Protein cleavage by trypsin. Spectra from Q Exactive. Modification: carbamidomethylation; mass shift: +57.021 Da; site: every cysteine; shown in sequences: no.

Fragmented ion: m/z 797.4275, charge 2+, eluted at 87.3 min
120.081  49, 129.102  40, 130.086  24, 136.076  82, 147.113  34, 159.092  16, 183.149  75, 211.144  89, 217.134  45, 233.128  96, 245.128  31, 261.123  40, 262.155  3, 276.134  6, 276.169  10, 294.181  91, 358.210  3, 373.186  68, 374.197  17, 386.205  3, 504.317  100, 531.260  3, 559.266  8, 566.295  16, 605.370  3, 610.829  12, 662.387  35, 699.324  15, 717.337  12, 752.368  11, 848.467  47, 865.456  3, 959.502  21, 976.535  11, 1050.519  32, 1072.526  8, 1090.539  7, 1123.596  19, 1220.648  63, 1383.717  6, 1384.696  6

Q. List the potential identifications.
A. IPYPFQWGTPIFK 99%

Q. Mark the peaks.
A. 504.317: y4; 233.128: PY-CO internal; 294.181: y2; 211.144: b2; 136.076: imm. Y; 183.149: a2; 373.186: PFQ internal; 1220.648: y10; 120.081: imm. F; 848.467: y7; 217.134: PF-CO internal; 129.102: y1-H2O; 261.123: PY internal; 662.387: y6; 147.113: y1; 245.128: PF internal; 130.086: y1-NH3; 959.502: y8-NH3; 1123.596: y9; 159.092: imm. W; 717.337: PFQWGT internal; 610.829: y10++; 976.535: y8; 276.169: y2-H2O; 559.266: PFQW internal; 1072.526: b9-H2O; 1090.539: b9; 1383.717: y11; 276.134: FQ internal; 605.370: y5; 358.210: PIF internal

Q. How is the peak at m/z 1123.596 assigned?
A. That peak, m/z 1123.596, is y9: the last 9 residues (FQWGTPIFK), charge 1+.

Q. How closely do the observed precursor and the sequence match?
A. The theoretical value, m/z 797.4268, yields a relative error of +0.8 ppm.

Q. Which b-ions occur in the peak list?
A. b2 and b9.

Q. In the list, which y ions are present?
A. y1, y2, y4, y5, y6, y7, y8, y9, y10 and y11.